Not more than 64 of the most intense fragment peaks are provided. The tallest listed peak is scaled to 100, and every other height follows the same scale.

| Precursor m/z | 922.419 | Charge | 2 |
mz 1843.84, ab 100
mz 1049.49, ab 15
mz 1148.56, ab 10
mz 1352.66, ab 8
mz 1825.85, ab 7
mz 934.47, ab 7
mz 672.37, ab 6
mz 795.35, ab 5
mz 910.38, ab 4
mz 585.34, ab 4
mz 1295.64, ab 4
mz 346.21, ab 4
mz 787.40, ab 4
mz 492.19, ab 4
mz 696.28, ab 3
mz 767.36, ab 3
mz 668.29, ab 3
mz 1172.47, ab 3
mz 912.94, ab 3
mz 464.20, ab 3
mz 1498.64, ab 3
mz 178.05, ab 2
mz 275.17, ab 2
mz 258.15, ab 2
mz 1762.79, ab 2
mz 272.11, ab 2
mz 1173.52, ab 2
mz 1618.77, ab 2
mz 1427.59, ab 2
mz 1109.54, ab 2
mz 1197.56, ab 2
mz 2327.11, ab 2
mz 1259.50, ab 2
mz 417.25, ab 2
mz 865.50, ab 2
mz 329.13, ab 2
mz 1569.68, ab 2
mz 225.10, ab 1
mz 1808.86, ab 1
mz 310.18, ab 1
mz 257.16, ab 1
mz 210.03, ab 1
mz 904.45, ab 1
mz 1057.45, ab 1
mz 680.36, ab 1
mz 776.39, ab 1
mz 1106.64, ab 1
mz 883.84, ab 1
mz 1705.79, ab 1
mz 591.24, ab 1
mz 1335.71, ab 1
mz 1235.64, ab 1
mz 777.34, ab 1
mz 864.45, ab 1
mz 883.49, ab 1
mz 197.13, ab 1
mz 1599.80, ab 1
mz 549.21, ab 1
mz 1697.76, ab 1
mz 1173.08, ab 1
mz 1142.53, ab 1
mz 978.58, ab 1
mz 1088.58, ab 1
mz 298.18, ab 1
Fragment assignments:
ion	m/z
y(2)-18	257.16
y(2)-17	258.15
b(2)	272.11
y(2)	275.17
b(3)	329.13
y(3)	346.21
y(4)	417.25
a(4)	464.20
b(4)	492.19
b(5)	549.21
y(6)	585.34
a(6)	668.29
y(7)	672.37
b(6)	696.28
a(7)	767.36
b(7)-18	777.34
y(8)	787.40
b(7)	795.35
b(8)	910.38
y(9)	934.47
y(10)	1049.49
b(9)	1057.45
y(11)	1148.56
b(10)	1172.47
b(11)	1259.50
y(12)	1295.64
y(13)	1352.66
b(13)	1427.59
b(14)	1498.64
b(15)	1569.68
precursor	1843.84
Assignment: C(pyrocam)KGYGFVDFDSPAAAQK (likely, 75%) / anything else (unlikely, 25%)
Measured neutral mass: 1842.823 Da

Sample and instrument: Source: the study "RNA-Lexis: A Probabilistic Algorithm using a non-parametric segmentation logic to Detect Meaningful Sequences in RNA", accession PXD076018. The sample comes from Homo sapiens. Digestion enzyme: trypsin. The mass spectrometer was Orbitrap Exploris 480. These are deconvoluted peaks, so an ion of higher charge, the precursor included, can appear at its 1+ m/z.